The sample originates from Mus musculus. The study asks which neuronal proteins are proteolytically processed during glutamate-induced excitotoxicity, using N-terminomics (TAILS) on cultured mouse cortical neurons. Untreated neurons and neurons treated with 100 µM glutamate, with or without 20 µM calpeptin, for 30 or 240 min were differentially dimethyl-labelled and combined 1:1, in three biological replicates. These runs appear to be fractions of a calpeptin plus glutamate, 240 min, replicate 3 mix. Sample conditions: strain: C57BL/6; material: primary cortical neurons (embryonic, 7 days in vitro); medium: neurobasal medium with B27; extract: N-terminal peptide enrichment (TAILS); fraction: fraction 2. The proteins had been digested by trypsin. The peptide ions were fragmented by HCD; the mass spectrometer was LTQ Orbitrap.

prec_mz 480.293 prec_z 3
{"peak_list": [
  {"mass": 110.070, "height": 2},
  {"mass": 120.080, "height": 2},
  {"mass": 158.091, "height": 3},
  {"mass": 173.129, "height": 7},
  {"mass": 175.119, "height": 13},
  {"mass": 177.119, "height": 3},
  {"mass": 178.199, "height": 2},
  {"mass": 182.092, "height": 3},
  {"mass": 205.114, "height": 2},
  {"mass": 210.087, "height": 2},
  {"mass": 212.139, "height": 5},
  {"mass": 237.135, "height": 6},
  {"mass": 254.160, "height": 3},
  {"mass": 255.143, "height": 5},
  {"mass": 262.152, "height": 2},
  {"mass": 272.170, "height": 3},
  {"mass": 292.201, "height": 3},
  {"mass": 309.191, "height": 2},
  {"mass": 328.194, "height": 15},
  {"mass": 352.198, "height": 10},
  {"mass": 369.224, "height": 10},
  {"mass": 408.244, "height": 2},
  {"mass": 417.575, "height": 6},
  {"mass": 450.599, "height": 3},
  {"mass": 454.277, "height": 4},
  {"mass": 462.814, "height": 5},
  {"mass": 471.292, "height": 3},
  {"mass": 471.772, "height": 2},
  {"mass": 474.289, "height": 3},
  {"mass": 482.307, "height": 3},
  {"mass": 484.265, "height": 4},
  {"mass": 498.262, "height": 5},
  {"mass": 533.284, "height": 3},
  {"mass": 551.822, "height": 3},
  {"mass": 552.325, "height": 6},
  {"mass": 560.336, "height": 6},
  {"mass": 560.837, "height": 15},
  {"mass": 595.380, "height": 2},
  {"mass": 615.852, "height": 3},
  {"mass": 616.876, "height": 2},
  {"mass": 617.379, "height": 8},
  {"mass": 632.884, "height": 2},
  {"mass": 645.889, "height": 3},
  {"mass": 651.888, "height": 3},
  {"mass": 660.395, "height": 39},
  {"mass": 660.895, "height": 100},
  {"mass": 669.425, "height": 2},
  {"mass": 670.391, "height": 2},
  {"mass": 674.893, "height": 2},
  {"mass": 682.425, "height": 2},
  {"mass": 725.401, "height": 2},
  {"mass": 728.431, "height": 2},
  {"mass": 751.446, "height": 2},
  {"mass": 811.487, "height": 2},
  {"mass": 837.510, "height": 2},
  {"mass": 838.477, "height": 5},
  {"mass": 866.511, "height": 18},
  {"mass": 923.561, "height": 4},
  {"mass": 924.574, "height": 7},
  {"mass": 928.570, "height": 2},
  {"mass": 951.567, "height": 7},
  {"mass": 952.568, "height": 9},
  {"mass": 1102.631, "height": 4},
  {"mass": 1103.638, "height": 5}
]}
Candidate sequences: {"[Dimethyl:2H(4)]-SSLPRPSSILPPR": "probable"}
Calculated mass: 1437.8606 Da | Cleavages seen: 9 of 12 | Protein match: Microtubule-associated protein 2 (Map2, P20357) | Location: 1544-1556 | Precursor neutral mass: 1437.857 Da | Order not shown by the fragments: P4-R5, P6-S7, S8-I9
Marked peaks: 175.119 is y1 | 272.170 is y2 | 369.224 is y3 | 482.307 is y4 | 682.425 is y6 | 866.511 is y8 | 560.336 is y10++ | 616.876 is y11++ | 660.395 is y12++ | 632.884 is b12++ | 158.091 is y1-NH3 | 254.160 is y2-H2O | 255.143 is y2-NH3 | 352.198 is y3-NH3 | 751.446 is y7-H2O | 1102.631 is y10-NH3 | 551.822 is y10-NH3++ | 474.289 is precursor-H2O+++ | 454.277 is int(SLPR)